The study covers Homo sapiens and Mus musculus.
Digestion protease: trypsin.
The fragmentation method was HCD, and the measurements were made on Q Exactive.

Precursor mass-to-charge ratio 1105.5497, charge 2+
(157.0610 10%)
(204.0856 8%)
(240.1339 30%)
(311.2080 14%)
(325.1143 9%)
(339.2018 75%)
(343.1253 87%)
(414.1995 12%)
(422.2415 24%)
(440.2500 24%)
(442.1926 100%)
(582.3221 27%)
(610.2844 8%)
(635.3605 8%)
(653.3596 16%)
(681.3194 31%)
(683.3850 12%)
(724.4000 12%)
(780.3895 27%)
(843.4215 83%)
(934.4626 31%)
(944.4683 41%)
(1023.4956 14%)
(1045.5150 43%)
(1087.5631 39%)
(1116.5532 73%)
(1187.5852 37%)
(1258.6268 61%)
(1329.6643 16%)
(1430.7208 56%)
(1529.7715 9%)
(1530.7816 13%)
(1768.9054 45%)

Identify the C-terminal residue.
Residue: lysine (K).

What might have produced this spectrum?
[Formyl]-QADVPAAVTAAAATTPAAEDAAAK (confidence 0.90)

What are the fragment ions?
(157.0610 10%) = b1
(204.0856 8%) = n/a
(240.1339 30%) = int. PAA
(311.2080 14%) = n/a
(325.1143 9%) = b3-H2O
(339.2018 75%) = int. VPAA
(343.1253 87%) = b3
(414.1995 12%) = a4
(422.2415 24%) = n/a
(440.2500 24%) = int. PAAVT
(442.1926 100%) = b4
(582.3221 27%) = n/a
(610.2844 8%) = b6
(635.3605 8%) = n/a
(653.3596 16%) = n/a
(681.3194 31%) = b7
(683.3850 12%) = n/a
(724.4000 12%) = n/a
(780.3895 27%) = b8
(843.4215 83%) = y9
(934.4626 31%) = b10-H2O
(944.4683 41%) = y10
(1023.4956 14%) = n/a
(1045.5150 43%) = y11
(1087.5631 39%) = n/a
(1116.5532 73%) = y12
(1187.5852 37%) = y13
(1258.6268 61%) = y14
(1329.6643 16%) = y15
(1430.7208 56%) = y16
(1529.7715 9%) = y17
(1530.7816 13%) = y17 iso1
(1768.9054 45%) = y20